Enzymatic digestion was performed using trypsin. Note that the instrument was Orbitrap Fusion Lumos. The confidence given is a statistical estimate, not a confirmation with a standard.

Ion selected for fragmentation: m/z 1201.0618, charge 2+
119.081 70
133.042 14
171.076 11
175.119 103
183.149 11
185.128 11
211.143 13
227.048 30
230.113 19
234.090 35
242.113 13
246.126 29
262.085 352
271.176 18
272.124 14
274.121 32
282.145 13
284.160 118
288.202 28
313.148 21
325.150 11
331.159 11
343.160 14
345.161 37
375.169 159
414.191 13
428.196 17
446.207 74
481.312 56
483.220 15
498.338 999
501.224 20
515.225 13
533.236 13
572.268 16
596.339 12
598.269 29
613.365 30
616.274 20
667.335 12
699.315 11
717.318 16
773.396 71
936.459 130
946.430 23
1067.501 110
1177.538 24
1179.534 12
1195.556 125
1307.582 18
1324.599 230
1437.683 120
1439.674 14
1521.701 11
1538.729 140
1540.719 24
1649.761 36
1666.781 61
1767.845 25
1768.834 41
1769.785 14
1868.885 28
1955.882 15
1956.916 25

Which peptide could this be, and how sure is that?
TC[Carbamidomethyl]IASTTQTIEQMYC[Carbamidomethyl]DPLLR - 99%

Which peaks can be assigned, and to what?
ion	m/z
immonium C(cam)	133.042
y1	175.119
PL-CO internal	183.149
IA internal	185.128
PL internal	211.143
TQ internal	230.113
a2	234.090
C[Carbamidomethyl]I-CO internal	246.126
b2	262.085
y2-NH3	271.176
C[Carbamidomethyl]I internal	274.121
y2	288.202
TTQ-H2O internal	313.148
TTQ internal	331.159
C[Carbamidomethyl]IA internal	345.161
b3	375.169
b4-H2O	428.196
b4	446.207
y4-NH3	481.312
y4	498.338
b5-H2O	515.225
b5	533.236
y5-NH3	596.339
y5	613.365
b6-H2O	616.274
b7-H2O	717.318
y6	773.396
y7	936.459
b9-H2O	946.430
y8	1067.501
y9-H2O	1177.538
y9	1195.556
y10-NH3	1307.582
y10	1324.599
y11	1437.683
y12-NH3	1521.701
y12	1538.729
y13-NH3	1649.761
y13	1666.781
y14	1767.845
y14 M+1	1768.834
y15	1868.885

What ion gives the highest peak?
The peak at m/z 498.338 is assigned to y4, which represents the last 4 residues (PLLR), charge 1+.